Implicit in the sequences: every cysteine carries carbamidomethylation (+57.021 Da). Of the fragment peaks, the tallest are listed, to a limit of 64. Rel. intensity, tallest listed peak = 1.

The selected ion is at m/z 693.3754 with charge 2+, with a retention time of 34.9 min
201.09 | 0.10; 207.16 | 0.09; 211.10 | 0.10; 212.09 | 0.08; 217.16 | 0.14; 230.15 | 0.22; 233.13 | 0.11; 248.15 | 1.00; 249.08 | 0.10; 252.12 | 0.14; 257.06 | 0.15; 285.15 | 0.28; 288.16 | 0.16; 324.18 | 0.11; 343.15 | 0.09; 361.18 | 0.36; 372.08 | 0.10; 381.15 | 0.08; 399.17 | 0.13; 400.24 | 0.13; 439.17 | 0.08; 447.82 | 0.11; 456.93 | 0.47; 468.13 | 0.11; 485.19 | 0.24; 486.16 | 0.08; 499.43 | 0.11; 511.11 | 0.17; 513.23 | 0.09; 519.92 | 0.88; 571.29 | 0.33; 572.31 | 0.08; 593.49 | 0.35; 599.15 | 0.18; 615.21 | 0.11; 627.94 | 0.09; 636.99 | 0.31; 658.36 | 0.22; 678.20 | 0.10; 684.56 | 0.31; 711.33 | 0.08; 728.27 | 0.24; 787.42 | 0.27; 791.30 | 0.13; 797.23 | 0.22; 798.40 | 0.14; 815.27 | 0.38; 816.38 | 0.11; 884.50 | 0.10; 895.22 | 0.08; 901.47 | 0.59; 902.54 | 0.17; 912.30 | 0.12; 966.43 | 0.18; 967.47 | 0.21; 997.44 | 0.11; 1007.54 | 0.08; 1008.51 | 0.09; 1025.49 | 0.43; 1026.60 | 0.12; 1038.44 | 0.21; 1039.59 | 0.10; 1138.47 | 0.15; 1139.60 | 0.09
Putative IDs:
#1 LSFHNESPLLTK - 99%
Formula: C63H100N16O19
Monoisotopic mass: 1384.7351 Da
Error: +0.9 ppm
Organism: Bacillus subtilis
Observed mass: 1384.736 Da
Order not fixed by the main ion series: T11-K12
Labelled peaks:
201.09	b2
248.15	y2
343.15	y3-H2O
361.18	y3
456.93	b8++
485.19	b4
486.16	b4 13C
519.92	y9++
571.29	y5
572.31	y5 13C
593.49	y10++
599.15	b5
636.99	y11++
658.36	y6
684.56	p-H2O++
711.33	b6-NH3
728.27	b6
787.42	y7
797.23	b7-H2O
798.40	b7-H2O 13C
815.27	b7
816.38	b7 13C
895.22	b8-NH3
901.47	y8
902.54	y8 13C
912.30	b8
997.44	a9
1008.51	b9-NH3
1025.49	b9
1026.60	b9 13C
1038.44	y9
1039.59	y9 13C
1138.47	b10
1139.60	b10 13C

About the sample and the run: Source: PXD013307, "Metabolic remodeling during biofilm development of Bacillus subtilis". This one is from Bacillus subtilis subsp. subtilis NCIB 3610 = ATCC 6051 = DSM 10. Recorded for this sample: strain: NCIB 3610; material: pellicle biofilm cells; time: 32 h. Peptides were generated by digestion with trypsin. Precursor fragmentation: HCD. MS2 resolution: low (0.5 m/z tolerance).